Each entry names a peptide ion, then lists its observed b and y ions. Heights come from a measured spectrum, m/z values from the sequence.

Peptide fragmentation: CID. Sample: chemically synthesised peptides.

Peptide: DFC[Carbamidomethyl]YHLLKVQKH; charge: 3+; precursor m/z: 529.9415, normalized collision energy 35
156.077 -> 150 (y1)
256.153 -> 10 (y4++)
263.103 -> 90 (b2)
284.172 -> 20 (y2)
320.200 -> 30 (y5++)
376.742 -> 40 (y6++)
412.230 -> 20 (y3)
423.133 -> 90 (b3)
475.215 -> 20 (b7++)
501.814 -> 100 (y8++)
511.299 -> 90 (y4)
539.263 -> 10 (b8++)
583.346 -> 300 (y9++)
586.197 -> 120 (b4)
588.797 -> 20 (b9++)
639.394 -> 60 (y5)
652.826 -> 60 (b10++)
663.361 -> 1000 (y10++)
716.874 -> 1000 (b11++)
723.255 -> 50 (b5)
736.895 -> 20 (y11++)
752.478 -> 30 (y6)
836.340 -> 60 (b6)
865.562 -> 30 (y7)
949.424 -> 100 (b7)
1077.519 -> 30 (b8)
1176.587 -> 30 (b9)
1304.646 -> 30 (b10)

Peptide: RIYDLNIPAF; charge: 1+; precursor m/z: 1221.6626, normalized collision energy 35
433.256 -> 50 (b3)
548.283 -> 1000 (b4)
661.367 -> 60 (b5)
775.410 -> 250 (b6)
888.494 -> 240 (b7)
985.547 -> 20 (b8)
1056.584 -> 190 (b9)

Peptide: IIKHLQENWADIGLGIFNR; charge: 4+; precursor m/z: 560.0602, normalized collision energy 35
218.619 -> 10 (y3++)
275.161 -> 50 (y4++)
289.162 -> 40 (y2)
303.672 -> 90 (y5++)
360.214 -> 60 (y6++)
388.724 -> 60 (y7++)
436.230 -> 640 (y3)
445.266 -> 30 (y8++)
450.238 -> 20 (b11+++)
488.782 -> 50 (b8++)
492.329 -> 10 (b4)
506.940 -> 230 (b13+++)
538.298 -> 40 (y10++)
544.635 -> 390 (b14+++)
549.314 -> 200 (y4)
563.642 -> 20 (b15+++)
581.822 -> 10 (b9++)
601.337 -> 460 (b16+++)
605.413 -> 20 (b5)
606.336 -> 460 (y5)
617.341 -> 20 (b10++)
628.323 -> 10 (y16+++)
631.338 -> 20 (y11++)
650.360 -> 80 (b17+++)
671.022 -> 40 (y17+++)
674.854 -> 210 (b11++)
688.359 -> 30 (y12++)
708.716 -> 30 (y18+++)
719.420 -> 40 (y6)
731.396 -> 140 (b12++)
733.472 -> 30 (b6)
752.881 -> 20 (y13++)
759.907 -> 1000 (b13++)
776.441 -> 60 (y7)
816.910 -> 350 (y14++)
844.960 -> 850 (b15++)
901.502 -> 70 (b16++)

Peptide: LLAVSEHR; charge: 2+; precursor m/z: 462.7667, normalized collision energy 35
175.119 -> 30 (y1)
227.175 -> 330 (b2)
264.630 -> 80 (y4++)
298.213 -> 250 (b3)
312.178 -> 100 (y2)
314.164 -> 50 (y5++)
349.683 -> 620 (y6++)
397.281 -> 110 (b4)
406.225 -> 250 (y7++)
441.220 -> 110 (y3)
484.313 -> 20 (b5)
528.253 -> 620 (y4)
613.356 -> 20 (b6)
627.321 -> 330 (y5)
698.358 -> 1000 (y6)
750.414 -> 50 (b7)
811.442 -> 20 (y7)

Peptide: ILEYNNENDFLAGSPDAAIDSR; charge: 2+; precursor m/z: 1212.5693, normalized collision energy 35
377.178 -> 40 (y3)
490.262 -> 50 (y4)
519.281 -> 10 (b4)
561.299 -> 80 (y5)
632.336 -> 140 (y6)
633.324 -> 30 (b5)
747.363 -> 30 (y7)
844.416 -> 1000 (y8)
876.410 -> 20 (b7)
931.448 -> 280 (y9)
988.469 -> 990 (y10)
990.453 -> 40 (b8)
1034.964 -> 100 (y19++)
1059.506 -> 780 (y11)
1099.485 -> 40 (y20++)
1105.480 -> 130 (b9)
1156.027 -> 10 (y21++)
1172.591 -> 310 (y12)
1252.548 -> 80 (b10)
1319.659 -> 170 (y13)
1365.632 -> 200 (b11)
1434.686 -> 90 (y14)
1436.669 -> 300 (b12)
1493.691 -> 70 (b13)
1548.729 -> 140 (y15)
1580.723 -> 270 (b14)
1677.771 -> 40 (y16)
1791.814 -> 60 (y17)
1792.802 -> 50 (b16)
1863.840 -> 40 (b17)
1905.857 -> 30 (y18)
1934.877 -> 60 (b18)

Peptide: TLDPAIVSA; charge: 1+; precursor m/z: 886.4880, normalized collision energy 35
498.256 -> 50 (b5)
557.329 -> 180 (y6)
611.340 -> 480 (b6)
672.356 -> 50 (y7)
710.408 -> 1000 (b7)
797.440 -> 350 (b8)